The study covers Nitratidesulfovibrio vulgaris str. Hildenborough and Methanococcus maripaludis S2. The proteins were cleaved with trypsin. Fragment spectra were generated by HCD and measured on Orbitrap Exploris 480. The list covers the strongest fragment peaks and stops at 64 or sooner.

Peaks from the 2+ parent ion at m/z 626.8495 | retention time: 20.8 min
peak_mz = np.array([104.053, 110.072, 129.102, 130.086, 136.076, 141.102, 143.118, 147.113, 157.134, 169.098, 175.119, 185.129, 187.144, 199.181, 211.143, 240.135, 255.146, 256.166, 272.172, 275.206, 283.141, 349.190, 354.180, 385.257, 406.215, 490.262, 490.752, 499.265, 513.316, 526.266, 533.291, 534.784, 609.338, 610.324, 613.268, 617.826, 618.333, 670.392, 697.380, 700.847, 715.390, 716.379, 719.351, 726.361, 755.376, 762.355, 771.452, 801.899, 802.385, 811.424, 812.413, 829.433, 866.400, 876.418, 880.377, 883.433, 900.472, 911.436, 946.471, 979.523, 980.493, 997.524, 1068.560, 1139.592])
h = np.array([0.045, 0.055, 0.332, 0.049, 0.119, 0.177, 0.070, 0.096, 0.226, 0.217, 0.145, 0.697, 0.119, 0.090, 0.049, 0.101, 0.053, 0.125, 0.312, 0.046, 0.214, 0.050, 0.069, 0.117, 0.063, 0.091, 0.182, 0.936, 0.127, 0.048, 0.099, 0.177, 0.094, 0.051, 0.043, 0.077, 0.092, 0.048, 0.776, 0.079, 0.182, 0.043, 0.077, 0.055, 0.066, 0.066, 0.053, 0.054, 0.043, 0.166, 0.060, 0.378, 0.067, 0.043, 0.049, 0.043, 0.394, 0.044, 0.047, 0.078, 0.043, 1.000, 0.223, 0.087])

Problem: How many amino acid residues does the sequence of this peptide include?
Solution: It has 11 residues.

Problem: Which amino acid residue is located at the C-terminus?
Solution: Arginine, R.

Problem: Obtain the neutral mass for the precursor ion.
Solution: Taking the proton mass 1.00728 off the m/z and then multiplying by 2 gives 1251.684 Da.

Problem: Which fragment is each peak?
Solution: y8 (997.524); y8++ (499.265); b2 (185.129); y7 (900.472); y6 (829.433); y2 (272.172); a2 (157.134); y9 (1068.560); int(AP) (169.098); int(PAN) (283.141); y5 (715.390); y8-NH3++ (490.752); y9++ (534.784); int(AP-CO) (141.102); y1 (175.119); y4 (513.316); b3 (256.166); y3 (385.257); int(AAP) (240.135); prec-NH3++ (618.333); y10 (1139.592); int(APAN) (354.180); y6-NH3 (812.413); int(PANW[+15.9949]QL) (726.361); y2-NH3 (255.146); int(LP) (211.143); y9-NH3++ (526.266); y8-NH3 (980.493)

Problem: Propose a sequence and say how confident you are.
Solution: LAAPANW[+15.9949]QLPR
P(correct): 90%

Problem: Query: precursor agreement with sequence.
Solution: The error is +9.6 ppm, given a calculated m/z of 626.8435.

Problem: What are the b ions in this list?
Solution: b2 and b3.